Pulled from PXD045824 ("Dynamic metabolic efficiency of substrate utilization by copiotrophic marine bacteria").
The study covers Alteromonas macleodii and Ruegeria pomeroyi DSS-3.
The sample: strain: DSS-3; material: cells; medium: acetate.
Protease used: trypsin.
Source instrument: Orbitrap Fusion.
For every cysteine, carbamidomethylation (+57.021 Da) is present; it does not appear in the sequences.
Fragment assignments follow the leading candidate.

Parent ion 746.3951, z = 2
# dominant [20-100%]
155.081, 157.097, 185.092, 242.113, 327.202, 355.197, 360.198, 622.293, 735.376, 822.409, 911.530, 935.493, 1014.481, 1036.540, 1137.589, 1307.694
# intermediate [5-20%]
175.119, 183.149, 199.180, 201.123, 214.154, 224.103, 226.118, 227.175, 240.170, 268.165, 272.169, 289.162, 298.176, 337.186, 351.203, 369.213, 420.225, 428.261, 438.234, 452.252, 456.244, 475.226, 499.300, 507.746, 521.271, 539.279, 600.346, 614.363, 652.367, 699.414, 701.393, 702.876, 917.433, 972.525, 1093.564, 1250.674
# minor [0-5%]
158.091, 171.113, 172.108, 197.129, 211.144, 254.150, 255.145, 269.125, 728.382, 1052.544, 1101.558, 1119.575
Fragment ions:
175.119  y1
289.162  y3
360.198  y4
475.226  y5
622.293  y6
735.376  y7
822.409  y8
935.493  y9
1036.540  y10
1137.589  y11
1250.674  y12
1307.694  y13
702.876  y14^2
185.092  b2
242.113  b3
355.197  b4
456.244  b5
158.091  y1-NH3
1119.575  y11-H2O
224.103  b3-H2O
337.186  b4-H2O
438.234  b5-H2O
539.279  b6-H2O
652.367  b7-H2O
157.097  a2
327.202  a4
155.081  int(PG)
171.113  int(GL)
201.123  int(LS)
268.165  int(PGL)
369.213  int(PGLT)
Putative peptide: SPGLTTLSLFDAGGR - almost certain
Mods: none | Mass error: +1.8 ppm | Share of listed intensity explained: 77% | Bond coverage: 13 of 14 | Protein: Bacterial type II/III secretion system protein (SPO3087, Q5LNW6) | Residues: 91-105 | Protein's organism: Ruegeria pomeroyi | Residues the ladder does not order: none